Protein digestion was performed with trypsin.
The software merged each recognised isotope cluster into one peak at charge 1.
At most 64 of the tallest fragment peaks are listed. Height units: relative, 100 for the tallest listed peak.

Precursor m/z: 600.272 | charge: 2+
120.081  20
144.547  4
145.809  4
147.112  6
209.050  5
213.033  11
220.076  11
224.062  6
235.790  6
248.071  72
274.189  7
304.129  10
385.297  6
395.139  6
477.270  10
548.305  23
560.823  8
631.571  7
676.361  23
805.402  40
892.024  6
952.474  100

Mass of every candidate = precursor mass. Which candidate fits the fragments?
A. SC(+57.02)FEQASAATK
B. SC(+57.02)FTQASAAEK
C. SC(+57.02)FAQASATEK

The answer is A.

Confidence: almost certain, 99%
Fragment matches:
- y1, 147.11
- y5, 477.27
- y6, 548.31
- y7, 676.36
- y8, 805.40
- y9, 952.47
- b2, 248.07
- b3, 395.14
- a2, 220.08
- immonium F, 120.08